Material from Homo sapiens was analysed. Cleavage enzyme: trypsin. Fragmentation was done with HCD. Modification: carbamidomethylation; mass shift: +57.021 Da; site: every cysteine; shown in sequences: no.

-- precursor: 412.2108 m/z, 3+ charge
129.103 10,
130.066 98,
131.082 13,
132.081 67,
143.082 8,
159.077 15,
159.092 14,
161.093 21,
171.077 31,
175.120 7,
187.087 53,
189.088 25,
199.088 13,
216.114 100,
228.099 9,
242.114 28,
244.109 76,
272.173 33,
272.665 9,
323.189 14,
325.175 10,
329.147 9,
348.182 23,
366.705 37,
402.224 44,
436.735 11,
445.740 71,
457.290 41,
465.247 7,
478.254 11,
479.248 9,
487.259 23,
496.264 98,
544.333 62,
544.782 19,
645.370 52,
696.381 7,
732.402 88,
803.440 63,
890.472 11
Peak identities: y_1 +R 175.12 | y_2 +P 272.17 | y_4 +GK 457.29 | y_5++ +S 272.67 | y_6 +T 645.37 | y_6++ 323.19 | y_7 +S 732.40 | y_7++ 366.71 | y_8 +A 803.44 | y_8++ 402.22 | y_9 +S 890.47 | y_9++ 445.74 | y_10++ +T 496.26 | b_2 +GW 244.11 | y_9-H2O++ 436.74 | y_10-H2O++ 487.26 | a_2 216.11 | int. SA-CO 131.08 | int. SA 159.08 | int. TS-CO 161.09 | int. TS-H2O 171.08 | int. TS 189.09 | immonium W 159.09
Peptide call: GWTSASTSGKPR
Confidence in the match: 99%
Lower-ranked matches: nothing close
Calculated mass: 1233.6102 Da; Mass error: +0.3 ppm; Matched intensity: 67%; Backbone bonds with an ion: 9 of 11; Protein match: Parathyroid hormone/parathyroid hormone-related peptide receptor (PTH1R, Q03431); Location: 68-79; Neutral mass: 1233.611 Da